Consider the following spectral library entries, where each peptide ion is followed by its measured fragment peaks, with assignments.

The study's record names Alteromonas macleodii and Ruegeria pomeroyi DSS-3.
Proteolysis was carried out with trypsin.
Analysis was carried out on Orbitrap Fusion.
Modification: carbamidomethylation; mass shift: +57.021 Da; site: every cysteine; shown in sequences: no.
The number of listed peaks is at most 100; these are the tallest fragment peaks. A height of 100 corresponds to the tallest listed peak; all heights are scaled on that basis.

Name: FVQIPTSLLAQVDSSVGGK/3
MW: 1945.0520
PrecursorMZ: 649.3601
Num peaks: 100
155.081 8
157.133 10
159.076 10
159.091 17
166.061 10
169.097 30
171.113 28
173.091 8
173.129 13
175.119 46
181.110 17
183.076 10
183.113 15
183.148 10
185.128 14
187.070 9
187.107 10 y2-NH3
187.144 18
192.077 18
197.128 13
199.107 14
199.180 10
200.102 28
201.088 15
201.123 19
204.134 15 y2
209.103 63
214.155 21
215.139 15
219.149 65 a2
227.102 9
228.134 18
242.150 24
246.156 19
247.144 34 b2
253.094 11
260.196 10
261.156 69 y3
268.128 19 int(PTS-H2O)
268.164 9
272.174 13
284.124 42
286.138 15 int(PTS)
338.146 38
355.199 10
360.224 31 y4
369.204 9
371.154 9
371.230 12
375.202 100 b3
381.153 15
381.211 16
383.193 12
399.224 23 int(IPTS)
429.718 22 y9-H2O++
446.238 13
447.257 22 y5
460.291 9 a4
488.287 31 b4
512.309 17 int(PTSLL)
517.316 16
527.803 17
534.288 48 y6
559.319 17
564.308 77
565.320 12
579.291 15
583.343 13 int(PTSLLA)
611.302 9
616.364 11
626.016 11
632.346 14
704.914 10
711.401 14
725.393 8
745.423 27
748.382 85 y8
755.425 37
755.948 16
773.429 31
804.975 26
805.476 32
818.366 8
844.491 20
858.423 11 y9-H2O
859.415 31 y9-NH3
860.404 12
860.985 9
868.497 14 b8-H2O
869.497 56
876.441 46 y9
886.501 35 b8
947.479 65 y10
959.521 46
1030.556 42
1054.597 8
1060.562 29 y11
1127.616 16
1128.603 12
1253.576 8
Probability correct: 0.99

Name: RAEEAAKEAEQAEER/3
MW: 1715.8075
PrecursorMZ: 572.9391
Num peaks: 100
152.057 35
157.133 6
158.092 17 y1-NH3
171.076 18
175.119 100 y1
176.081 7
183.113 17
185.128 6
189.086 17
193.097 28
199.071 13
200.139 6
201.124 7
217.082 26
221.103 48
225.097 6
226.119 14
228.134 25
230.113 7
235.626 23
239.113 15
244.166 6
246.155 15
249.098 47
250.081 7
261.155 7
267.109 38
296.133 8
301.128 15
306.118 8
313.146 20
327.143 16
329.186 6
333.188 40
338.182 7
340.141 25
358.153 6
389.252 7
421.146 32
426.689 7
432.219 14
433.201 19 y3
434.216 14 b8-H2O++
442.220 19
457.700 7
460.291 6
470.249 39
473.204 6
486.232 6 b4
504.244 22 y4
507.757 6
509.129 13
510.212 6
527.727 13
529.240 16
536.732 7
546.262 25
551.746 26
557.265 15 b5
567.245 7
567.606 7
588.311 28
600.308 16 a6
603.251 7
620.282 8
621.264 8
623.273 6
625.283 6
628.301 41 b6
629.297 8
632.302 13 y5
633.310 54
645.329 22
653.275 16
688.371 34
691.320 7
693.310 7
732.366 15
762.354 42
766.354 7
768.318 6
796.362 6
797.364 8
798.371 12
799.404 8
800.394 7
816.427 22
832.384 16 y7
833.388 26
917.467 59
926.403 12
927.414 21
936.381 6
944.414 7 y8-NH3
947.437 14
961.428 17 y8
1031.511 15
1042.463 15
1064.501 6
1163.513 8
Probability correct: 0.90

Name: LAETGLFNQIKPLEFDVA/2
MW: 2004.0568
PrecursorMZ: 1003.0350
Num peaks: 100
157.133 54 a2
183.149 33
185.128 100 b2
187.108 30
189.123 34 y2
195.076 10
201.087 25
211.144 37
213.087 21
215.102 25
231.097 14
242.150 10
243.109 39
254.150 11 int(TGL-H2O)
259.108 12
262.118 17
263.102 32
270.108 12 int(ETG-H2O)
272.160 42 int(TGL)
284.124 12 int(AET-H2O)
288.118 13 int(ETG)
302.134 21 int(AET)
314.171 43 b3
339.238 10 int(IKP)
340.187 72 int(PLE)
341.145 9
343.197 12
355.197 20
356.192 34 int(NQI)
359.156 11 int(AETG)
362.171 17 int(FDV)
373.210 10
374.134 21 int(EFD-H2O)
382.235 10
383.192 29
390.176 46 int(FNQ)
392.144 21 int(EFD)
401.205 13 int(ETGL)
415.219 19 b4
427.218 13
444.245 25 a5
454.229 24 b5-H2O
456.282 11
468.282 26 int(KPLE)
472.240 49 b5
473.251 11
487.254 27 int(PLEF)
496.277 13
503.260 33 int(LFNQ)
530.257 11
540.305 15
556.276 14
557.335 24
560.281 10
567.314 24 b6-H2O
584.270 14
585.328 31 b6
602.281 97 int(PLEFD)
615.350 21
619.307 17
644.301 13
656.340 11
661.331 11
673.361 19
701.349 31 int(PLEFDV)
714.381 17 b7-H2O
730.376 66
757.389 12
772.373 12
774.420 11
790.396 53 y7
801.450 10
829.441 49
843.461 19
846.436 12 b8
900.480 14 y8-H2O
918.492 73 y8
942.531 11
956.482 12 b9-H2O
957.471 24 b9-NH3
970.534 14
971.526 15
974.493 31 b9
1031.575 19 y9
1069.565 11 b10-H2O
1070.562 21
1085.562 23
1087.577 25 b10
1142.616 16 y10-NH3
1232.631 29
1273.680 33 y11
1402.739 17 y12-H2O
1403.736 19 y12-H2O isotope
1420.748 42 y12
1503.786 13
1590.855 18 y14
1591.854 21 y14 isotope
1691.906 9 y15
1692.901 12 y15 isotope
1817.951 12
Probability correct: 0.99

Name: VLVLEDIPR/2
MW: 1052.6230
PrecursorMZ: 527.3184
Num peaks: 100
155.081 2
156.102 2
157.133 2
158.092 4 y1-NH3
159.092 3
166.061 2
169.097 2
169.133 3
171.113 3
173.092 1
175.119 19 y1
183.113 3
183.149 2 int(IP-CO)
185.165 100 a2
187.107 2
187.144 5
197.128 2
201.123 28 int(DI-CO)
204.134 4
207.124 2
211.143 2 int(IP)
212.139 2
213.084 3
213.159 95 b2
215.139 5 int(LE-CO)
223.156 2
227.102 1
228.134 3
229.117 3 int(DI)
232.140 1
233.128 6
235.120 7
243.133 5 int(LE)
245.076 2 int(ED)
251.150 4
255.145 20 y2-NH3
258.145 1
261.122 2
267.207 3
272.171 22 y2
283.176 1
288.203 2
301.187 15
310.140 1
312.168 4
312.227 13 b3
322.187 2
326.171 2 int(DIP)
326.244 2 int(LVL)
329.192 8
338.700 2
342.202 3 int(VLE)
350.181 1
358.160 7 int(LED)
366.175 3
368.229 2 y3-NH3
371.708 2 y6++
385.255 44 y3
387.267 1
395.182 9
414.273 4
430.240 2
441.200 2
442.276 1
443.244 2
457.228 5 int(VLED)
458.309 3
463.230 6
469.256 3
471.246 1 int(LEDI)
480.273 3
485.249 1
487.262 13
496.270 2
496.765 2
500.282 23 y4
508.267 5
542.319 1
544.790 3
555.362 3
571.317 1
611.316 4 y5-H2O
614.293 2
626.357 5
627.351 1
629.324 44 y5
634.332 4
668.445 3
675.307 3
691.343 2
713.357 4
742.408 74 y6
749.361 3
788.395 2
823.464 1 y7-H2O
841.476 78 y7
883.463 1
940.485 3
941.499 2
954.561 9 y8
Probability correct: 0.99

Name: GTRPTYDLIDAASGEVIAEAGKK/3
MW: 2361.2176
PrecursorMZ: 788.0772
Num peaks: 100
159.076 19 b2
159.091 11
161.092 13
171.113 34
173.091 10
175.119 31
185.128 15
186.124 15
187.071 24
187.144 12
189.087 10
199.107 26
201.087 19
201.123 17
203.085 16
213.087 11
215.138 15
229.118 29
246.156 11
258.108 15 int(DAA)
272.124 15 int(AEA)
272.172 29
274.103 15 int(SGE)
315.176 17 b3
316.169 15
325.186 12
326.171 28
332.228 16 y3
342.202 10 int(DLI)
359.239 12
377.181 12
403.266 35 y4
404.224 11
438.732 16
452.729 29 b8++
453.227 30 b8++ isotope
457.236 11
464.214 13
475.262 17
509.273 27 b9++
532.307 17 y5
544.797 13 y11++
546.301 31
566.784 32 b10++
600.789 10
602.303 16 b11++
603.346 45 y6
613.335 48
656.404 14
663.317 11
677.335 56
716.431 49 y7
744.337 16
748.371 25
776.404 19
790.394 14
791.367 94 b7
815.497 31 y8
821.412 26
833.425 13
857.419 14
857.905 11
863.407 20
890.445 55
891.437 35
904.450 100 b8
906.442 16
944.535 17 y9
957.479 24
958.475 25
972.453 11
976.488 18
989.480 45
1001.565 46 y10
1003.526 19
1004.507 16
1017.535 30 b9
1056.526 16
1061.533 25
1088.592 66 y11
1089.030 13
1090.580 31
1091.547 19
1132.554 49 b10
1159.633 32 y12
1160.653 20
1170.566 26
1171.562 28
1188.567 14
1190.583 23
1203.603 18 b11
1230.638 15
1234.547 13
1241.590 10
1242.603 10
1261.621 16
1274.627 18 b12
1345.691 22 y14
1347.638 13
1375.662 10
Probability correct: 0.99